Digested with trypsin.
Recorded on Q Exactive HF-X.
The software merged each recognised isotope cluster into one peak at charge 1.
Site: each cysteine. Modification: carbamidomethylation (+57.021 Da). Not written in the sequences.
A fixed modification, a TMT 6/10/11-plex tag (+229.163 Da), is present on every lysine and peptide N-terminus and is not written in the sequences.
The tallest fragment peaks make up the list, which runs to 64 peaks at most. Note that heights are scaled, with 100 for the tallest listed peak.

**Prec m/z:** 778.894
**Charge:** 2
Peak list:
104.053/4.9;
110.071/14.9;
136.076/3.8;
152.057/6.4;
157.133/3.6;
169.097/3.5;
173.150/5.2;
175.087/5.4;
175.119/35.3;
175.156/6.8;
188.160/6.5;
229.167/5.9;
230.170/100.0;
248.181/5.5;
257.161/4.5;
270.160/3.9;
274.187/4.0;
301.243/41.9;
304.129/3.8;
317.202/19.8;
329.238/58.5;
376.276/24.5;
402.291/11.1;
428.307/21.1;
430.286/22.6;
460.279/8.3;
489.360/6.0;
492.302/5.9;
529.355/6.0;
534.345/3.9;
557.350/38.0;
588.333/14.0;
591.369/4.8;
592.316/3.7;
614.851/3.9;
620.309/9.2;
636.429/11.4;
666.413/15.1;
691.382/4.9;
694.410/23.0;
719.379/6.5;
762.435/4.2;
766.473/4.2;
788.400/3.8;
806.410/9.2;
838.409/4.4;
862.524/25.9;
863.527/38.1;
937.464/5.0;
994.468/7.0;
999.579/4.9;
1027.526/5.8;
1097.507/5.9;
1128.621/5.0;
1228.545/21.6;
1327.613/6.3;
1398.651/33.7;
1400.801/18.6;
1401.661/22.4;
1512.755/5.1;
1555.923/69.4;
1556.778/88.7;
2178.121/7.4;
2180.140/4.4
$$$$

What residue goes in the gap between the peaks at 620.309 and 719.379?
The gap amounts to 99.070; the matching residue is valine (V) at residue mass 99.068.

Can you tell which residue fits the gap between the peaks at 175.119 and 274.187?
The residue matching the gap of 99.068 is valine (V), residue mass 99.068.

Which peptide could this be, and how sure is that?
VMCVSMGSTTVR, 99%

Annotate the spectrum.
imm. M 104.053, y1 175.119, cleaved tag 230.170, y2-NH3 257.161, y2 274.187, a1 301.243, b1 329.238, b2 460.279, a3 592.316, b3 620.309, a4 691.382, b4 719.379, b5-H2O 788.400, b5 806.410, y8 838.409, b7 994.468, y10 1097.507, y11 1228.545, precursor 1556.778